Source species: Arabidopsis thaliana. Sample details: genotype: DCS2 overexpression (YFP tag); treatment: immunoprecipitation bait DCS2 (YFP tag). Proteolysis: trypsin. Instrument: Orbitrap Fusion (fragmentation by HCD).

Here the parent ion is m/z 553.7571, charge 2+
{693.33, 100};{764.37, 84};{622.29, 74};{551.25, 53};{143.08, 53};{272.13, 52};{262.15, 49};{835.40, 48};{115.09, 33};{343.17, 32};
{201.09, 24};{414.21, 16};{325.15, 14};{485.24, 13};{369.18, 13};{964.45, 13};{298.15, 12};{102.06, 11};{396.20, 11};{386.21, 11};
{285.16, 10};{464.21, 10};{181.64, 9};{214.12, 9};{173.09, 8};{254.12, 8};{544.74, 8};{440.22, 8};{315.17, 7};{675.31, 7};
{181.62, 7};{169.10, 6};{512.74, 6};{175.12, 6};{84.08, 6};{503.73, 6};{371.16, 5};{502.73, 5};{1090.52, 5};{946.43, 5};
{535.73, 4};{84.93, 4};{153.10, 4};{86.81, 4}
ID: AEAAAAGDGAVFG (prob. 80%) / something unlisted (prob. 20%)
What each peak is:
{693.33, 100} "y8";{764.37, 84} "y9";{622.29, 74} "y7";{551.25, 53} "?";{143.08, 53} "int AA";{272.13, 52} "b3";{262.15, 49} "?";{835.40, 48} "y10";{115.09, 33} "int AA-28";{343.17, 32} "b4";
{201.09, 24} "b2";{414.21, 16} "b5";{325.15, 14} "b4-18";{485.24, 13} "b6";{369.18, 13} "?";{964.45, 13} "?";{298.15, 12} "?";{102.06, 11} "imm(E)";{396.20, 11} "b5-18";{386.21, 11} "a5";
{285.16, 10} "int AAAA";{464.21, 10} "?";{181.64, 9} "?";{214.12, 9} "int AAA";{173.09, 8} "a2";{254.12, 8} "b3-18";{544.74, 8} "?";{440.22, 8} "?";{315.17, 7} "?";{675.31, 7} "y8-18";
{181.62, 7} "?";{169.10, 6} "?";{512.74, 6} "?";{175.12, 6} "?";{84.08, 6} "?";{503.73, 6} "?";{371.16, 5} "?";{502.73, 5} "?";{1090.52, 5} "?";{946.43, 5} "?";
{535.73, 4} "?";{84.93, 4} "?";{153.10, 4} "?";{86.81, 4} "?"